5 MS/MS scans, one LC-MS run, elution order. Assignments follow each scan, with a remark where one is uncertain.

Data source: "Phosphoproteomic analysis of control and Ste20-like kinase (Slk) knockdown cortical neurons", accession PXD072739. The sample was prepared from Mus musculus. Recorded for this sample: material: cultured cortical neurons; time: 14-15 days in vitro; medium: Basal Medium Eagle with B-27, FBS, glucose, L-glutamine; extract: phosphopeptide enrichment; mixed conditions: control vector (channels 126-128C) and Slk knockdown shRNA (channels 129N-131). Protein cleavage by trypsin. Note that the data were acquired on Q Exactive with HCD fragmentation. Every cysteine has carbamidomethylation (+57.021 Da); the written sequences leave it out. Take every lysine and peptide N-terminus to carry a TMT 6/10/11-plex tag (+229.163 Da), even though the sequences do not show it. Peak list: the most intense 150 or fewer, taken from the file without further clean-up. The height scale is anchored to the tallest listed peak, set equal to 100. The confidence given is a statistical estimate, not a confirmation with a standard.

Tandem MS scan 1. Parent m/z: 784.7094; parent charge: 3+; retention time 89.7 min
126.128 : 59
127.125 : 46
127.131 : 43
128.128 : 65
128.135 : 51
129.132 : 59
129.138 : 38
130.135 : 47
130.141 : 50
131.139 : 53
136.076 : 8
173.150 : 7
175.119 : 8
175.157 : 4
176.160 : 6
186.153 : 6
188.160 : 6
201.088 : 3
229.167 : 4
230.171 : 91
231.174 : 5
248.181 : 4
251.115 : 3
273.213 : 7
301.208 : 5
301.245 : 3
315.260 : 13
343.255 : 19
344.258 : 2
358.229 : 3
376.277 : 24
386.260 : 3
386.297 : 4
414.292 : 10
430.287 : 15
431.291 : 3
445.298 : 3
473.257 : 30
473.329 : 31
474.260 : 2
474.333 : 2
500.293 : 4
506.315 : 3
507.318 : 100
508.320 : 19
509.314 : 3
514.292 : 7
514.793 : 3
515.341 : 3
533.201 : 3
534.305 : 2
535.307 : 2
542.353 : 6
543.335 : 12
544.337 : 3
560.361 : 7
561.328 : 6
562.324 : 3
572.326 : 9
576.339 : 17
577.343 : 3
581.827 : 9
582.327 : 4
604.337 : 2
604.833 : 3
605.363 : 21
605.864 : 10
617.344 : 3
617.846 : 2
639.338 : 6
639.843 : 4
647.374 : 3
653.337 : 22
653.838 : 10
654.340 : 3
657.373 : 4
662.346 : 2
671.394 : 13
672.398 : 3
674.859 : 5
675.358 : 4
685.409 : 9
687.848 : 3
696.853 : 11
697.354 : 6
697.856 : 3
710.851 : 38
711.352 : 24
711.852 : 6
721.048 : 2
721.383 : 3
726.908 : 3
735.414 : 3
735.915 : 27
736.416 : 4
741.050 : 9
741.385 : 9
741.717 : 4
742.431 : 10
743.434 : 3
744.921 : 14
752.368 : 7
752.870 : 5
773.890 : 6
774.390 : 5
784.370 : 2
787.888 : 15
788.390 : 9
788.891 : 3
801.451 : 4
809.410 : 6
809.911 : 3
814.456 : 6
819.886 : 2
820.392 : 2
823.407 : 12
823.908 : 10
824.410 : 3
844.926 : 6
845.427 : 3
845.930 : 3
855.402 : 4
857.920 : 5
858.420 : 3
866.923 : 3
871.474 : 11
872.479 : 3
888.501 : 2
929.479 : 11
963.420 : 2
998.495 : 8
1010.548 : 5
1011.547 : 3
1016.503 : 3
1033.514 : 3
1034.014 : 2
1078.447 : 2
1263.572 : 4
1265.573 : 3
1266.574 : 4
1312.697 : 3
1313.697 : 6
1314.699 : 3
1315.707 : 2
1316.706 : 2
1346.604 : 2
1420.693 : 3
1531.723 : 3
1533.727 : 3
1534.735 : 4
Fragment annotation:
376.277,y1
507.318,y2
343.255,b1
414.292,b2
543.335,b3
671.394,b4
742.431,b5
871.474,b6
514.292,b7^2
561.328,y3-NH3
1010.548,b7-NH3
315.260,a1
386.297,a2
515.341,a3
136.076,imm Y
230.171,whole tag
126.128,reporter
127.125,reporter
127.131,reporter
128.128,reporter
128.135,reporter
129.132,reporter
129.138,reporter
130.135,reporter
130.141,reporter
131.139,reporter
231.174,whole tag isotope
344.258,b1 isotope
508.320,y2 isotope
514.793,b7^2 isotope
544.337,b3 isotope
672.398,b4 isotope
743.434,b5 isotope
872.479,b6 isotope
1011.547,b7-NH3 isotope
Proposed peptide: LAEQAERY[Phospho]DDMAAAMK picked at isotope +1
Confidence: very strong, 99%
Other possibilities: n/a
PTMs: phosphorylation on Y8; Elemental formula: C91[13C]8H162N23[15N]2O34PS2; Theoretical neutral mass: 2350.1104 Da

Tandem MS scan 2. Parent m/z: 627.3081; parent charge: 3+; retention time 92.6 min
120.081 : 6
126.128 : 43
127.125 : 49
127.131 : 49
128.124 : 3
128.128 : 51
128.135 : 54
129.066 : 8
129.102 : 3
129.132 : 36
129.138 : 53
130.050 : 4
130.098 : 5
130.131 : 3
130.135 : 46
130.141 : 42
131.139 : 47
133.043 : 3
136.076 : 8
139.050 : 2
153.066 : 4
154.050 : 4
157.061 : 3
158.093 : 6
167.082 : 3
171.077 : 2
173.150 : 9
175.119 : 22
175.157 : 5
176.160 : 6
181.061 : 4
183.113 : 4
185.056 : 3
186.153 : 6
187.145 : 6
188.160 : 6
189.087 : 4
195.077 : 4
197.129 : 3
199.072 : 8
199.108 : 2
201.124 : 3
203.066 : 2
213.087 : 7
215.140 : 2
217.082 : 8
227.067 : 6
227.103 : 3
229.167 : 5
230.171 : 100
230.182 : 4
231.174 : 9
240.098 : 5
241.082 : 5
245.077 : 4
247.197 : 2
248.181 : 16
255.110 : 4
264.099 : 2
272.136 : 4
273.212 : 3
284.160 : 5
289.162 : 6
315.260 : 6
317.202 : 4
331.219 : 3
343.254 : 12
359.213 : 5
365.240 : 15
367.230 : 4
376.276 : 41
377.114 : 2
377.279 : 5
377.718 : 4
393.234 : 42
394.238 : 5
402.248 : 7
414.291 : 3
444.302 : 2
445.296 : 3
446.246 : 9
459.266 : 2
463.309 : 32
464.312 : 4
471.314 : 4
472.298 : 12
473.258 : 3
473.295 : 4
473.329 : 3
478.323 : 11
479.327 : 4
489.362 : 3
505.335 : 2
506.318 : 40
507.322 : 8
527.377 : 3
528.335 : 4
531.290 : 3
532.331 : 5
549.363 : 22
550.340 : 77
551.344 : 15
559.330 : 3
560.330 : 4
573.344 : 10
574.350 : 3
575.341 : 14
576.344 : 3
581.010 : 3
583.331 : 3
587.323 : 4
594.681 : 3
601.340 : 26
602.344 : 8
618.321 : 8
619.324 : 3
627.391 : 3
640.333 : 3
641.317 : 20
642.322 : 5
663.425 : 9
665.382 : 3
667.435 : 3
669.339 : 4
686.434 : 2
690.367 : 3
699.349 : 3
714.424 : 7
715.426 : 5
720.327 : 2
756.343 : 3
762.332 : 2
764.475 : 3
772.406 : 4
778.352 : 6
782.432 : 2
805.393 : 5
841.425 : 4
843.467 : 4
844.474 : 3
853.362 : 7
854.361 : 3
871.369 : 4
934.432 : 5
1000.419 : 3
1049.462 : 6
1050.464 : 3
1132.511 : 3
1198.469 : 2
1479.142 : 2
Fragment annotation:
175.119,y1
289.162,y2
402.248,y3
531.290,y4
618.321,y5
778.352,y6
343.254,b1
472.298,b2
601.340,b3
714.424,b4
843.467,b5
158.093,y1-NH3
272.136,y2-NH3
583.331,b3-H2O
315.260,a1
444.302,a2
573.344,a3
686.434,a4
133.043,imm C(cam)
230.171,whole tag
126.128,reporter
127.125,reporter
127.131,reporter
128.124,reporter
128.128,reporter
128.135,reporter
129.132,reporter
129.138,reporter
130.131,reporter
130.135,reporter
130.141,reporter
131.139,reporter
231.174,whole tag isotope
574.350,a3 isotope
602.344,b3 isotope
619.324,y5 isotope
715.426,b4 isotope
844.474,b5 isotope
Proposed peptide: IEELEEQCSEINR picked at isotope +2
Confidence: moderate, 80%
Other possibilities: IEELEEQ[Deamidated]CSEINR picked at isotope +1 (very weak, 20%)

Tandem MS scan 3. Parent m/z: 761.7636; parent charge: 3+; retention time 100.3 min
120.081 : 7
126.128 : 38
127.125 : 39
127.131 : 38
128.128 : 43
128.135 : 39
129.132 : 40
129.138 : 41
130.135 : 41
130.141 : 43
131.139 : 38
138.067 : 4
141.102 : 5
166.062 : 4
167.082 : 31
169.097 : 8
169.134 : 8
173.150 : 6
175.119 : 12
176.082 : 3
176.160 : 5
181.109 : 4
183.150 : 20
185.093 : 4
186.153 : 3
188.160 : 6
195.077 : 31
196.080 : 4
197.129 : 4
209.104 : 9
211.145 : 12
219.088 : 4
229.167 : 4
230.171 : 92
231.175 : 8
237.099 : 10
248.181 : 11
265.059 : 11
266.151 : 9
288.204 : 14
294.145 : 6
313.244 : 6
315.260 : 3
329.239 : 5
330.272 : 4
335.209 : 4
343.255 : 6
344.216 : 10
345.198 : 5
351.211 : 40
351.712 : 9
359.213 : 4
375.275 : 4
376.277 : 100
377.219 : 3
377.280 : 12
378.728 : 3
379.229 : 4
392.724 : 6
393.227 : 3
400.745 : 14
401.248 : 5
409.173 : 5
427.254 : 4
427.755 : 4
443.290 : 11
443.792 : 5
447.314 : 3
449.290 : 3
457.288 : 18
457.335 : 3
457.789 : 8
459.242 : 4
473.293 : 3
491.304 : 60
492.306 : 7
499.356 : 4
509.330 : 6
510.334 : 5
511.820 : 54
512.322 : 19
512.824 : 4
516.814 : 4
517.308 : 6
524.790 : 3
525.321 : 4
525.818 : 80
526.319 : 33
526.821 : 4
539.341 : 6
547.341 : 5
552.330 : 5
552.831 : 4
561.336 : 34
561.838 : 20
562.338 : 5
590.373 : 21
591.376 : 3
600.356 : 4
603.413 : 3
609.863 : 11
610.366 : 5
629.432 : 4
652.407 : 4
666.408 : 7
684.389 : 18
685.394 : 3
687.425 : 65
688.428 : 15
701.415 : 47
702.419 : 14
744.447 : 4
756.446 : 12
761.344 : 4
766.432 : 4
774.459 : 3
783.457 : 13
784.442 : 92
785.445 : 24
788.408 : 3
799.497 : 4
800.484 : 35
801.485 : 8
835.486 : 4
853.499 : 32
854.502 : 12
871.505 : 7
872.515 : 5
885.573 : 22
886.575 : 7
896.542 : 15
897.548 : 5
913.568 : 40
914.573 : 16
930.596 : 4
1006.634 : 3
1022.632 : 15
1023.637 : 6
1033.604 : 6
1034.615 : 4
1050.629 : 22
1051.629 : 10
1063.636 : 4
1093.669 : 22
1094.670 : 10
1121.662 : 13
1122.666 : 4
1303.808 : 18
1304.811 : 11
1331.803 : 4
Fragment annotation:
376.277,y1
491.304,y2
590.373,y3
687.425,y4
344.216,y4^2
343.255,b1
499.356,b2
701.415,b4
351.211,b4^2
800.484,b5
400.745,b5^2
913.568,b6
457.288,b6^2
1050.629,b7
525.818,b7^2
1121.662,b8
561.336,b8^2
609.863,b9^2
1331.803,b10
666.408,b10^2
473.293,y2-H2O
335.209,y4-H2O^2
756.446,y5-H3PO4
378.728,y5-H3PO4^2
853.499,y6-H3PO4
427.254,y6-H3PO4^2
1063.636,y8-H3PO4
684.389,b4-NH3
783.457,b5-NH3
896.542,b6-NH3
1033.604,b7-NH3
516.814,b7-H2O^2
517.308,b7-NH3^2
552.330,b8-H2O^2
315.260,a1
885.573,a6
1022.632,a7
1093.669,a8
1303.808,a10
141.102,int AP-CO
169.097,int AP
169.134,int PV-CO
181.109,int HA-CO
183.150,int PL-CO
197.129,int PV
209.104,int HA
211.145,int PL
265.059,int PS[Phospho]
230.171,whole tag
126.128,reporter
127.125,reporter
127.131,reporter
128.128,reporter
128.135,reporter
129.132,reporter
129.138,reporter
130.135,reporter
130.141,reporter
131.139,reporter
231.175,whole tag isotope
351.712,b4^2 isotope
377.280,y1 isotope
379.229,y5-H3PO4^2 isotope
401.248,b5^2 isotope
427.755,y6-H3PO4^2 isotope
457.789,b6^2 isotope
492.306,y2 isotope
526.319,b7^2 isotope
526.821,b7^2 2nd isotope
552.831,b8-H2O^2 isotope
561.838,b8^2 isotope
562.338,b8^2 2nd isotope
591.376,y3 isotope
610.366,b9^2 isotope
685.394,b4-NH3 isotope
688.428,y4 isotope
702.419,b4 isotope
801.485,b5 isotope
854.502,y6-H3PO4 isotope
886.575,a6 isotope
897.548,b6-NH3 isotope
914.573,b6 isotope
1023.637,a7 isotope
1034.615,b7-NH3 isotope
1051.629,b7 isotope
1094.670,a8 isotope
1122.666,b8 isotope
1304.811,a10 isotope
Proposed peptide: LRSDVIHAPLPS[Phospho]PVDK picked at isotope +1
Confidence: very strong, 99%
Other possibilities: n/a
PTMs: phosphorylation on S12; Elemental formula: C94[13C]8H171N24[15N]2O30P; Theoretical neutral mass: 2281.2601 Da

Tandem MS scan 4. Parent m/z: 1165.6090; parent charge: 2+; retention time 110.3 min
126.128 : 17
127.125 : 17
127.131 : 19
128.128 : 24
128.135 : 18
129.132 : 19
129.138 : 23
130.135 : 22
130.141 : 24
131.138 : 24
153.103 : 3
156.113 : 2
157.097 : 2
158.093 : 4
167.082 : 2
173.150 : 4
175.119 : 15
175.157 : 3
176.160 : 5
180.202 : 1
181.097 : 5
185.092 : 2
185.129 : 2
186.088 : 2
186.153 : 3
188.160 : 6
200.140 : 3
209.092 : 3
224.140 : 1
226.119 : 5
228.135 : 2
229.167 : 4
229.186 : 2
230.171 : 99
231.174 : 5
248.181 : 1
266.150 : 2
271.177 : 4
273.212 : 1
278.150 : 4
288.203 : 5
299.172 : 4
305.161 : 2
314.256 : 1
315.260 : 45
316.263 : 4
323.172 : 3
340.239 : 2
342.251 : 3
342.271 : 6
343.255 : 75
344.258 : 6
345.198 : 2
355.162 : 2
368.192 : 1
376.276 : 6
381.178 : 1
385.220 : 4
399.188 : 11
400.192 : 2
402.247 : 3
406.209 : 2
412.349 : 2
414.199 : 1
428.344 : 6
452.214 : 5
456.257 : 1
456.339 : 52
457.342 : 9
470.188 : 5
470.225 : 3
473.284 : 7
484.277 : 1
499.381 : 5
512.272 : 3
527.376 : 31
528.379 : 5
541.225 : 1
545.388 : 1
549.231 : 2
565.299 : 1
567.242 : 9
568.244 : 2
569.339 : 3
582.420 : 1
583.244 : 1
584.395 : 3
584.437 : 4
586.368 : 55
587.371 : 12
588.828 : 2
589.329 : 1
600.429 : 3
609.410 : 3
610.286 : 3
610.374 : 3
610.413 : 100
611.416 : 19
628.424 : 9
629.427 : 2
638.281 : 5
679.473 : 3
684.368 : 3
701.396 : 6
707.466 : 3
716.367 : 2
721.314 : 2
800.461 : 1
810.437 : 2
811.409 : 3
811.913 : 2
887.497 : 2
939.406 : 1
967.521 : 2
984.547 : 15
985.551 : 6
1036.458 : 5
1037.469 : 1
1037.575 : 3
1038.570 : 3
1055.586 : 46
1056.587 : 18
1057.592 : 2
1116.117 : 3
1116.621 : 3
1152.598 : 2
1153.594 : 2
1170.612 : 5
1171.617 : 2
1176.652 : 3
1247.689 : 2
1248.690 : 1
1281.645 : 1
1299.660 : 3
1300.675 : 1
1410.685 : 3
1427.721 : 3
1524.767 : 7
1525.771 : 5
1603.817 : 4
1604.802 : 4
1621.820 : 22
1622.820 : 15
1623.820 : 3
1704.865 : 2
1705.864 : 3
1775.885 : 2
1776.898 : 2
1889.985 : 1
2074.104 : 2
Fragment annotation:
175.119,y1
288.203,y2
402.247,y3
473.284,y4
586.368,y5
701.396,y6
800.461,y7
887.497,y8
984.547,y9
1055.586,y10
1170.612,y11
1299.660,y12
1427.721,y13
1524.767,y14
1621.820,y15
811.409,y15^2
343.255,b1
456.339,b2
527.376,b3
158.093,y1-NH3
271.177,y2-NH3
385.220,y3-NH3
456.257,y4-NH3
569.339,y5-NH3
684.368,y6-NH3
967.521,y9-NH3
1037.575,y10-H2O
1152.598,y11-H2O
1281.645,y12-H2O
1410.685,y13-NH3
1603.817,y15-H2O
1704.865,y16-H3PO4
1775.885,y17-H3PO4
610.413,b4-H3PO4
707.466,b5-H3PO4
1176.652,b9-H3PO4
1247.689,b10-H3PO4
315.260,a1
428.344,a2
499.381,a3
1116.117,precursor-H3PO4^2
157.097,int PS-CO
167.082,int PS-H2O
185.092,int PS
185.129,int LA
186.088,int AN
200.140,int NI-CO
226.119,int PQ
228.135,int NI
299.172,int IAN
323.172,int PPQ
355.162,int PQE
399.188,int PSVD
414.199,int DIAN
452.214,int PPQE
470.188,int PQED
512.272,int PSVDI
541.225,int PQEDA
567.242,int PPQED
638.281,int PPQEDA
230.171,whole tag
126.128,reporter
127.125,reporter
127.131,reporter
128.128,reporter
128.135,reporter
129.132,reporter
129.138,reporter
130.135,reporter
130.141,reporter
131.138,reporter
231.174,whole tag isotope
316.263,a1 isotope
344.258,b1 isotope
400.192,int PSVD isotope
457.342,b2 isotope
528.379,b3 isotope
568.244,int PPQED isotope
587.371,y5 isotope
611.416,b4-H3PO4 isotope
811.913,y15^2 isotope
985.551,y9 isotope
1038.570,y10-H2O isotope
1056.587,y10 isotope
1057.592,y10 2nd isotope
1116.621,precursor-H3PO4^2 isotope
1153.594,y11-H2O isotope
1171.617,y11 isotope
1248.690,b10-H3PO4 isotope
1525.771,y14 isotope
1622.820,y15 isotope
1623.820,y15 2nd isotope
1705.864,y16-H3PO4 isotope
1776.898,y17-H3PO4 isotope
Proposed peptide: ILAT[Phospho]PPQEDAPSVDIANIR picked at isotope +1
Confidence: very strong, 99%
Other possibilities: n/a
PTMs: phosphorylation on T4; Elemental formula: C96[13C]4H167N25[15N]O35P; Theoretical neutral mass: 2328.1929 Da

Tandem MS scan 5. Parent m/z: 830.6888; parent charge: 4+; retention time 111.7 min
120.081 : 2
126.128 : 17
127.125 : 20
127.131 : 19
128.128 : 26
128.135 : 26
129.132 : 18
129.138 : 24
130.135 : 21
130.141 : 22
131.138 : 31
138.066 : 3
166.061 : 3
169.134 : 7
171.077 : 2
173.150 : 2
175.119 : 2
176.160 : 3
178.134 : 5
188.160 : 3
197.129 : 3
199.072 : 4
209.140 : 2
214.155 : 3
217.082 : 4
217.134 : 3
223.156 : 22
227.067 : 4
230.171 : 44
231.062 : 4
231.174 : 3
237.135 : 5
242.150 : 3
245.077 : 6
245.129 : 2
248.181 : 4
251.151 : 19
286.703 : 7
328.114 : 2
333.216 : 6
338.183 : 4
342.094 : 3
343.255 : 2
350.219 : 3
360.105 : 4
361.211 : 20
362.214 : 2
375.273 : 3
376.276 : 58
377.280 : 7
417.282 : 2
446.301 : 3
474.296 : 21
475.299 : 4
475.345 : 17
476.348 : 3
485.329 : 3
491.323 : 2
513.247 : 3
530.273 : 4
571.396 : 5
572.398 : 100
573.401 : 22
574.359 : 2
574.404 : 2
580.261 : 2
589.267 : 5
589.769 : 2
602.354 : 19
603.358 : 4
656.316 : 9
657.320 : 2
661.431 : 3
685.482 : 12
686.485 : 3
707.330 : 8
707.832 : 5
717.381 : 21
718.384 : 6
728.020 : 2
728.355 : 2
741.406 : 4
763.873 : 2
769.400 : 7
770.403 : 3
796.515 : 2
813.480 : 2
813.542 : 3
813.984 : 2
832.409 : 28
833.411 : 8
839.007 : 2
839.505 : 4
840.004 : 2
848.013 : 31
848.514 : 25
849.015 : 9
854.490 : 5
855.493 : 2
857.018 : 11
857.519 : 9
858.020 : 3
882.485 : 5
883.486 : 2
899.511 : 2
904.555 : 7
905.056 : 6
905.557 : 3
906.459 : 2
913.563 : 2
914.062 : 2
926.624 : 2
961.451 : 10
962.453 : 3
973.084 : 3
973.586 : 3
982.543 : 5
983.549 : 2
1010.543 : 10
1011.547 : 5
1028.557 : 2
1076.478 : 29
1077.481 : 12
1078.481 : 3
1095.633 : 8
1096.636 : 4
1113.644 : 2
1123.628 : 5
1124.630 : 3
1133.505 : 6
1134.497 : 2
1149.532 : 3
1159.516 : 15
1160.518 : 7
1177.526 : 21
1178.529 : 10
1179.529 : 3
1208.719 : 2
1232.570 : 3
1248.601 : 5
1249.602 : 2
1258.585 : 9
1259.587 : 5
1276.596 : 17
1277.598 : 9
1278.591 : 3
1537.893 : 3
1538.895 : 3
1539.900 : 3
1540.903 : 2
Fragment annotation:
376.276,y1
475.345,y2
572.398,y3
286.703,y3^2
685.482,y4
813.542,y5
926.624,y6
906.459,y21^3
361.211,b1
474.296,b2
602.354,b3
717.381,b4
832.409,b5
961.451,b6
1076.478,b7
1177.526,b8
1276.596,b9
707.330,b10^2
763.873,b11^2
796.515,y5-NH3
661.431,y10-H3PO4^2
848.013,y13-H3PO4^2
904.555,y14-H3PO4^2
973.084,y15-H3PO4^2
1159.516,b8-H2O
1258.585,b9-H2O
333.216,a1
446.301,a2
574.359,a3
1149.532,a8
1248.601,a9
169.134,int PV-CO
197.129,int PV
199.072,int DT-H2O
209.140,int VH-CO
214.155,int LQ-CO
217.082,int DT
217.134,int PF-CO
223.156,int HL-CO
227.067,int DE-H2O
231.062,int DD
237.135,int VH
242.150,int LQ
245.077,int DE
245.129,int PF
251.151,int HL
338.183,int TVH
342.094,int DDE-H2O
350.219,int VHL
360.105,int DDE
530.273,int PFER
120.081,imm F
230.171,whole tag
126.128,reporter
127.125,reporter
127.131,reporter
128.128,reporter
128.135,reporter
129.132,reporter
129.138,reporter
130.135,reporter
130.141,reporter
131.138,reporter
231.174,whole tag isotope
362.214,b1 isotope
377.280,y1 isotope
475.299,b2 isotope
476.348,y2 isotope
573.401,y3 isotope
574.404,y3 2nd isotope
603.358,b3 isotope
686.485,y4 isotope
707.832,b10^2 isotope
718.384,b4 isotope
833.411,b5 isotope
848.514,y13-H3PO4^2 isotope
849.015,y13-H3PO4^2 2nd isotope
905.056,y14-H3PO4^2 isotope
905.557,y14-H3PO4^2 2nd isotope
962.453,b6 isotope
973.586,y15-H3PO4^2 isotope
1077.481,b7 isotope
1078.481,b7 2nd isotope
1160.518,b8-H2O isotope
1178.529,b8 isotope
1179.529,b8 2nd isotope
1249.602,a9 isotope
1259.587,b9-H2O isotope
1277.598,b9 isotope
1278.591,b9 2nd isotope
Proposed peptide: MLQDDEDTVHLPFERGS[Phospho]LLQIPVK picked at isotope +1
Confidence: very strong, 99%
Other possibilities: n/a
PTMs: phosphorylation on S17; Elemental formula: C139[13C]8H239N34[15N]2O46PS; Theoretical neutral mass: 3317.7137 Da